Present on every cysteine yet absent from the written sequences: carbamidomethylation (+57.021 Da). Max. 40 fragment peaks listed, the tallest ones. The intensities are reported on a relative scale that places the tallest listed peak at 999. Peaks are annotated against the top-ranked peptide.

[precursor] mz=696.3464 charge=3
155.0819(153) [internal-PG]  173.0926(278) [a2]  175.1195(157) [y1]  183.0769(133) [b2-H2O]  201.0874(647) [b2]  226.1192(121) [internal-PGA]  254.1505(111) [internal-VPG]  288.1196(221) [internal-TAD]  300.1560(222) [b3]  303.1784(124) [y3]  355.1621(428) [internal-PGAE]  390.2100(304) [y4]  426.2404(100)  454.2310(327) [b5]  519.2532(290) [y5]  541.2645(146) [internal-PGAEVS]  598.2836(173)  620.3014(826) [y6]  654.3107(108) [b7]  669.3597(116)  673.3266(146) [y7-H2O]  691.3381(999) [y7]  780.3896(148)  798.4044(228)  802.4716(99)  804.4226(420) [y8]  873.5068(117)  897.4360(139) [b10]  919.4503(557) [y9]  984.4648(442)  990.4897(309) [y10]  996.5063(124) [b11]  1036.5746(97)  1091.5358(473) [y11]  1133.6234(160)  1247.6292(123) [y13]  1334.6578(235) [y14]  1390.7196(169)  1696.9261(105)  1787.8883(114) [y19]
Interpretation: EAVPGAEVSGVTADLATESGAR (confidence 0.99)
Mods: none
Formula: C86H143N25O35
Monoisotopic mass: 2086.0178 Da
Precursor error: -0.2 ppm
Share of listed intensity explained: 81%
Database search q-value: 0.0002
Protein: 3-oxoacyl-[acyl-carrier-protein] reductase FabG (fabG15, A0ABY3ZCI7)
Order not shown by the fragments: E1-A2, P4-G5, A6-E7, G20-A21

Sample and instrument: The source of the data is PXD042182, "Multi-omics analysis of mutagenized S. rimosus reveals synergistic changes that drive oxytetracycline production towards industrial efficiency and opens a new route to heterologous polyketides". The sample under study is from Streptomyces rimosus subsp. rimosus. Sample details: material: cells. The digestion used trypsin. Instrument for these spectra: Q Exactive HF. Peaks come from MaxQuant's processed lists, in which most multiply charged fragments are given as 1+.